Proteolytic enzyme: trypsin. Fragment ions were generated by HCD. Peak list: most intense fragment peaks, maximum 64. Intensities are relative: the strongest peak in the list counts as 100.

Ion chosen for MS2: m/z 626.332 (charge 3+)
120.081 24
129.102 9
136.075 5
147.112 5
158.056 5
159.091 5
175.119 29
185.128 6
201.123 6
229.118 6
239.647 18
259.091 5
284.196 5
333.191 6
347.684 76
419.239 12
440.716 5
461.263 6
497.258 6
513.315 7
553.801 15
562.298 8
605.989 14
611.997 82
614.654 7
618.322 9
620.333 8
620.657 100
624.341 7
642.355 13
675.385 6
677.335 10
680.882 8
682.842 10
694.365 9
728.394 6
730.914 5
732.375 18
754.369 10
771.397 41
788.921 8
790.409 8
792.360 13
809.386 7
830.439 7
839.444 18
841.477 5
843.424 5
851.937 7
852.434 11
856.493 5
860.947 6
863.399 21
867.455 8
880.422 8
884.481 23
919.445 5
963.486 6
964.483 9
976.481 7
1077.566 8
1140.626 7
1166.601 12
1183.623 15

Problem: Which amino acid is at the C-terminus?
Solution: The residue is arginine (R).

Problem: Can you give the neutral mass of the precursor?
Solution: Multiplying (m/z − 1.00728) by 3 gives a neutral mass of 1875.974 Da.

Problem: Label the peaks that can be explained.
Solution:
mz,ion
120.081,imm(F)
175.119,y(1)
185.128,int LA
201.123,int VE-CO
229.118,int VE
239.647,y(3)^2
259.091,int EE
347.684,y(5)^2
440.716,y(7)^2
461.263,y(3)-NH3
497.258,y(8)^2
513.315,b(4)
553.801,y(9)^2
618.322,y(10)^2
620.333,prec-H2O^3
620.657,prec-NH3^3
624.341,b(5)-H2O
642.355,b(5)
677.335,y(5)-NH3
682.842,y(11)^2
694.365,y(5)
732.375,y(12)^2
754.369,b(6)-NH3
771.397,b(6)
788.921,y(13)^2
792.360,y(6)-NH3
809.386,y(6)
830.439,y(14)-H2O^2
839.444,y(14)^2
843.424,b(14)-NH3^2
851.937,b(14)^2
852.434,b(14)^2 iso1
856.493,a(7)
863.399,y(7)-NH3
867.455,b(7)-NH3
880.422,y(7)
884.481,b(7)
976.481,y(8)-NH3
1166.601,b(10)-NH3
1183.623,b(10)

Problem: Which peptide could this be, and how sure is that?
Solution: (+43.01)-RTIVEELLADSEFRR - 0.99

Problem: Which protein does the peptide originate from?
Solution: Deoxynucleotidyltransferase terminal-interacting protein 2 (DNTTIP2, Q5QJE6), residues 712 to 726.

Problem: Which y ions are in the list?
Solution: y1, y3, y5, y6, y7, y8, y9, y10, y11, y12, y13 and y14.

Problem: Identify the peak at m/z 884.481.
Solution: That peak, m/z 884.481, is b(7): the first 7 residues (RTIVEEL), charge 1+.

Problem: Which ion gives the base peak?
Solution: m/z 620.657 corresponds to prec-NH3^3, i.e. the whole peptide after loss of ammonia.